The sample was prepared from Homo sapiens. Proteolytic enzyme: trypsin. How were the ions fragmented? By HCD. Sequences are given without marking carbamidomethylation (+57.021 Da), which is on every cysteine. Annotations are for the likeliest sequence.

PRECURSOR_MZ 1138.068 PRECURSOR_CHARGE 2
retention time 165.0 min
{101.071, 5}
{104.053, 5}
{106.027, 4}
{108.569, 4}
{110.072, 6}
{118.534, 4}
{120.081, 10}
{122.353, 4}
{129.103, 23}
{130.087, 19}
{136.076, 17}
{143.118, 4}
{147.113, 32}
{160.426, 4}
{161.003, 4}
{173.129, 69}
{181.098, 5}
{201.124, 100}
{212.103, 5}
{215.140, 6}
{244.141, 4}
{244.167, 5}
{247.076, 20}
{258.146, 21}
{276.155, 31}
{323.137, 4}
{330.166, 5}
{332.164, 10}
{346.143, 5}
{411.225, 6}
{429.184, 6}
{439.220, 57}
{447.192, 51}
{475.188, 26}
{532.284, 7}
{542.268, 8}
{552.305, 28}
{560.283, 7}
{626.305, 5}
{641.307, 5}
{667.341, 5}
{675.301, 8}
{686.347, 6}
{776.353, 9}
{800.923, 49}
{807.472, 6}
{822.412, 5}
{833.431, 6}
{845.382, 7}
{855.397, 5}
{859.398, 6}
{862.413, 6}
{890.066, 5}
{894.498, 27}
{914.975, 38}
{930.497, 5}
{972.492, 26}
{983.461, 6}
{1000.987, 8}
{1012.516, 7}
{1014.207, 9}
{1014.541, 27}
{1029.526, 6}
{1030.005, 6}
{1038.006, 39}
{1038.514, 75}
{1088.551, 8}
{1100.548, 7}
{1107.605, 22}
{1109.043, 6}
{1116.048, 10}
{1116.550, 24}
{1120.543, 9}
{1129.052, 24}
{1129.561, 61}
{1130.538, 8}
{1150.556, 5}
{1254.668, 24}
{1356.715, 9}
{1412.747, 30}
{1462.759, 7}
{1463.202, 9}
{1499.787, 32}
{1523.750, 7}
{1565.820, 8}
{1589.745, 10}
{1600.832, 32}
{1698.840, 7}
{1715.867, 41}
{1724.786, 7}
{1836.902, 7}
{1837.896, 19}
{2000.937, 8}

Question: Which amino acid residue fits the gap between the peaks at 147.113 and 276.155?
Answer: A gap of 129.042 fits glutamate (E), residue mass 129.043.

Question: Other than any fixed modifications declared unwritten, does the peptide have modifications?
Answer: None to report.

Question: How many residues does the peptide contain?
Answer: It has 20 residues.

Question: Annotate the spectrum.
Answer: 147.113 -> y1+ +K | 276.155 -> y2+ +E | 439.220 -> y3+ +Y | 552.305 -> y4+ +L | 807.472 -> y6+ +RV | 894.498 -> y7+ +S | 1107.605 -> y9+ +NV | 1254.668 -> y10+ +F | 1412.747 -> y12+ +GT | 1499.787 -> y13+ +S | 1600.832 -> y14+ +T | 800.923 -> y14++ | 1715.867 -> y15+ +D | 914.975 -> y16++ +I | 972.492 -> y17++ +D | 1038.006 -> y18++ +M | 201.124 -> b2+ +TV | 332.164 -> b3+ +M | 447.192 -> b4+ +D | 560.283 -> b5+ +I | 675.301 -> b6+ +D | 776.353 -> b7+ +T | 862.413 -> b16++ | 1836.902 -> b17+ +L | 129.103 -> y1-H2O+ | 130.087 -> y1-NH3+ | 258.146 -> y2-H2O+ | 1698.840 -> y15-NH3+ | 429.184 -> b4-H2O+ | 542.268 -> b5-H2O+ | 845.382 -> b8-H2O+ | 173.129 -> a2+ | 532.284 -> a5+ | 1129.052 -> precursor-H2O++ | 1129.561 -> precursor-NH3++ | 244.141 -> internal SR | 247.076 -> internal MD | 330.166 -> internal IDT | 346.143 -> internal VMD | 475.188 -> internal MDID | 104.053 -> immonium M | 120.081 -> immonium F | 136.076 -> immonium Y | 1038.514 -> y18++ iso1

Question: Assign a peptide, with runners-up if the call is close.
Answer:
1) TVMDIDTSGTFNVSRVLYEK (0.99)

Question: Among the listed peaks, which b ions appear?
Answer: b2, b3, b4, b5, b6, b7, b16 and b17.